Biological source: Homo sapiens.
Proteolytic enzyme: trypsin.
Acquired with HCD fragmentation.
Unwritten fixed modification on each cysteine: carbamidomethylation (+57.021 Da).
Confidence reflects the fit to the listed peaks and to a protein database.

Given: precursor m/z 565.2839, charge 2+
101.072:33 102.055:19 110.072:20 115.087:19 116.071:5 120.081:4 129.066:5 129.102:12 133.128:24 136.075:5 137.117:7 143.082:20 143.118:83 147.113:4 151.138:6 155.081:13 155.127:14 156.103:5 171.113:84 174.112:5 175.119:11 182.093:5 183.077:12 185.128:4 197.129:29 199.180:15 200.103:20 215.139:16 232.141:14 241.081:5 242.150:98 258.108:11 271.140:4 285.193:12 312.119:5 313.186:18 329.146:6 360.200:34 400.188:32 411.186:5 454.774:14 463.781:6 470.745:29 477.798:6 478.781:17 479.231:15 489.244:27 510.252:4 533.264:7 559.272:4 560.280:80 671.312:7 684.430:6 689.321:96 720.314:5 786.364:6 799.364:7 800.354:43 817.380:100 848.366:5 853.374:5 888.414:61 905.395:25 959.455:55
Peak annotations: y1 +R = 175.119; y2 +G = 232.141; y3 +Q = 360.200; y4 +E = 489.244; y5 +A = 560.280; y6 +E = 689.321; y7 +Q = 817.380; y8 +A = 888.414; y9 +A = 959.455; b2 +GL = 171.113; b3 +A = 242.150; b4 +A = 313.186; y6-18 = 671.312; y7-18 = 799.364; y7-17 = 800.354; y7-18^2+ = 400.188; a2 = 143.118; a4 = 285.193; internal-AA-28 = 115.087; internal-AA = 143.082; internal-LA = 185.128; internal-AQ = 200.103; internal-QE = 258.108; internal-AAQ = 271.140; internal-AQE = 329.146; immonium Q = 101.072; immonium E = 102.055
Suggested sequence: GLAAQEAEQGR
Match confidence: 0.99
Modifications: none
Elemental formula: C45H76N16O18
Error: +0.8 ppm
Intensity explained: 73%
Backbone bonds with an ion: 9 of 10
Taxon: Homo sapiens
Precursor neutral mass: 1128.553 Da